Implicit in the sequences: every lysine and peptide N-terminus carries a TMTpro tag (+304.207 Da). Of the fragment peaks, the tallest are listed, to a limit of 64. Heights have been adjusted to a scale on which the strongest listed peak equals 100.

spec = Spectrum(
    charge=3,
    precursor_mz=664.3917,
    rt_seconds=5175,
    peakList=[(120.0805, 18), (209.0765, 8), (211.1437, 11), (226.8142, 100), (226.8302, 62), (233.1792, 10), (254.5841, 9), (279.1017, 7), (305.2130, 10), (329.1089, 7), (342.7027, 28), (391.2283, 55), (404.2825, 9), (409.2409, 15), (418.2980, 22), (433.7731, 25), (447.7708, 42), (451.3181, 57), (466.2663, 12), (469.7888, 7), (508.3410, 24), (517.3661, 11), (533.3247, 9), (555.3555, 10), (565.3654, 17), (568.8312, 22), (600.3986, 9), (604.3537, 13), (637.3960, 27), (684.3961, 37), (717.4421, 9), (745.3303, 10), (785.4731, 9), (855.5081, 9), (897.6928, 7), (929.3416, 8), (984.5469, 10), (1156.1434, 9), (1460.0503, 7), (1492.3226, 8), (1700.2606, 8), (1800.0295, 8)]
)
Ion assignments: 120.08: imm(F) | 211.14: internal-PL | 305.21: cleaved tag | 342.70: b3^2+ | 391.23: b4^2+ | 418.30: b1 | 447.77: b5^2+ | 451.32: y1 | 555.36: b2 | 568.83: b7^2+ | 604.35: b8^2+ | 637.40: y2 | 684.40: b3 | 855.51: y4 | 984.55: y5
Sequence: LHEPLIEAFWK
Confidence: 99%
Mods: only the fixed ones
Chemical formula: C84[13C]14H149N17[15N]4O22
Error: -0.2 ppm
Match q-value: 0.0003
Precursor neutral mass: 1990.153 Da
Residues the ladder does not order: none

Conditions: Digest: trypsin. Instrument used: Orbitrap Fusion Lumos.